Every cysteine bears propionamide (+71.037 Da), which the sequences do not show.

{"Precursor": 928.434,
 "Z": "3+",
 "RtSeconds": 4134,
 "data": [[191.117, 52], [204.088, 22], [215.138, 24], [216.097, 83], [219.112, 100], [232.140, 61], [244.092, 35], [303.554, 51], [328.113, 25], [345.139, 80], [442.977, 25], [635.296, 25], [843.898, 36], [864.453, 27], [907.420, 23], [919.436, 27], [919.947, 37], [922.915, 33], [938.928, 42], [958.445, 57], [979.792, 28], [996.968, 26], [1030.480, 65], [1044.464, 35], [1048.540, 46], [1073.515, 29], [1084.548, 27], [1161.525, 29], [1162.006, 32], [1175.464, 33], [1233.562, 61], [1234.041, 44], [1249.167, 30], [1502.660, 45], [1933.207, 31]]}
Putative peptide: AFVSGFDGSAGTAIVTEEHAAMWTDGR
Match confidence: 0.90
Modified residues: none
Theoretical neutral mass: 2782.2657 Da
Explained intensity: 51%
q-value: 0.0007
Protein's organism: Bos taurus
Neutral mass: 2782.280 Da
What each peak is:
- a2, 191.12
- y4-17^2, 216.10
- b2, 219.11
- y2, 232.14
- y15^2, 843.90
- y8, 907.42
- y17^2, 922.92
- b19^2, 938.93
- y18^2, 958.45
- y20^2, 1030.48
- y9, 1044.46
- y22^2, 1161.53
- y24^2, 1233.56
- y13, 1502.66

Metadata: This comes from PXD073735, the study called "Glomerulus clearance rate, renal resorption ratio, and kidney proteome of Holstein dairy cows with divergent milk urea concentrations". The sample under study is from Bos taurus. Sample details: strain: German Holstein; material: kidney cortex and medulla; medium: total mixed ration, 15% crude protein. Protease for the digest: trypsin. Tandem mass spectra were obtained on Q Exactive HF.